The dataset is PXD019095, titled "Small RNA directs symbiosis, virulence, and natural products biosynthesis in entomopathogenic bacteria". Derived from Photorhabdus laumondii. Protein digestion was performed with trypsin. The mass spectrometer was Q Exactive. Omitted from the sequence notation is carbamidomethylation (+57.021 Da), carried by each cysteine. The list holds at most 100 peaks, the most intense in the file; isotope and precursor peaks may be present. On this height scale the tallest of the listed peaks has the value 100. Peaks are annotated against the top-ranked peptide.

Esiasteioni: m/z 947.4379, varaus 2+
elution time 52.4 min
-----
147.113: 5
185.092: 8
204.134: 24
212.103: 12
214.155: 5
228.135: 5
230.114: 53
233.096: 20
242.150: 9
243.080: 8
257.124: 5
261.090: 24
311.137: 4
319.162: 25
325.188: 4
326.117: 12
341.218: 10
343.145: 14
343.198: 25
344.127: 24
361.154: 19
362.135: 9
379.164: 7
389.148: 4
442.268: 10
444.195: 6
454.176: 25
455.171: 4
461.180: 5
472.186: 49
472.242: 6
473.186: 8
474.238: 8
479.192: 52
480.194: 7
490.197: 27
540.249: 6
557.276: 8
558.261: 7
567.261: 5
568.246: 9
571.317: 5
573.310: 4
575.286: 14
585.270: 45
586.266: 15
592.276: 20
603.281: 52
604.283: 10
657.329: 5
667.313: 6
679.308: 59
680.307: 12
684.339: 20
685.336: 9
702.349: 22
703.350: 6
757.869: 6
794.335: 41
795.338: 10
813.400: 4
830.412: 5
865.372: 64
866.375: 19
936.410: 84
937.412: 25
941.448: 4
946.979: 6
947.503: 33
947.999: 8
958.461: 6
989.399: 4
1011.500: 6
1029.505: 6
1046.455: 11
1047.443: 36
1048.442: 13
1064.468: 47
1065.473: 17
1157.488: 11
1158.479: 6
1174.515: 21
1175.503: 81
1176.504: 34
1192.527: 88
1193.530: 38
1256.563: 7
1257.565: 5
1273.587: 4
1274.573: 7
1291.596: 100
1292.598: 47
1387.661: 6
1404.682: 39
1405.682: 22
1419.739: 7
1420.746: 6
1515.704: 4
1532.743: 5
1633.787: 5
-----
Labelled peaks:
- 147.11: y1
- 204.13: y2
- 319.16: y3
- 479.19: y4
- 592.28: y5
- 679.31: y6
- 794.34: y7
- 865.37: y8
- 936.41: y9
- 1064.47: y10
- 1192.53: y11
- 1291.60: y12
- 1404.68: y13
- 1532.74: y14
- 1633.79: y15
- 261.09: b2
- 362.14: b3
- 490.20: b4
- 603.28: b5
- 702.35: b6
- 830.41: b7
- 958.46: b8
- 1029.51: b9
- 461.18: y4-H2O
- 1046.46: y10-H2O
- 1047.44: y10-NH3
- 1174.52: y11-H2O
- 1175.50: y11-NH3
- 1273.59: y12-H2O
- 1274.57: y12-NH3
- 1387.66: y13-NH3
- 1515.70: y14-NH3
- 757.87: y14-H2O++
- 243.08: b2-H2O
- 344.13: b3-H2O
- 472.19: b4-H2O
- 585.27: b5-H2O
- 684.34: b6-H2O
- 941.45: b8-NH3
- 1011.50: b9-H2O
- 233.10: a2
- 575.29: a5
- 212.10: int(TQ-H2O)
- 214.16: int(QL-CO)
- 228.14: int(VQ)
- 230.11: int(TQ)
- 242.15: int(QL)
- 257.12: int(QQ)
- 325.19: int(TQL-H2O)
- 341.22: int(QLV)
- 343.15: int(MTQ-H2O)
- 343.20: int(TQL)
- 361.15: int(MTQ)
- 389.15: int(LCD)
- 442.27: int(TQLV)
- 474.24: int(MTQL)
- 473.19: b4-H2O M+1
- 480.19: y4 M+1
- 586.27: b5-H2O M+1
- 604.28: b5 M+1
- 680.31: y6 M+1
- 685.34: b6-H2O M+1
- 703.35: b6 M+1
- 795.34: y7 M+1
- 866.38: y8 M+1
- 937.41: y9 M+1
- 1048.44: y10-NH3 M+1
- 1065.47: y10 M+1
- 1176.50: y11-NH3 M+1
- 1193.53: y11 M+1
- 1292.60: y12 M+1
- 1405.68: y13 M+1
Proposed sequence: EMTQLVQQAADSLCDGK (confidence 0.99)
Modified residues: only the fixed ones | Precursor error: +0.2 ppm | Source protein: Class II histone deacetylase (GPY51_03950, A0A6L9JK33) | Residues: 288-304 | Species: Photorhabdus laumondii | Residues the ladder does not order: E1-M2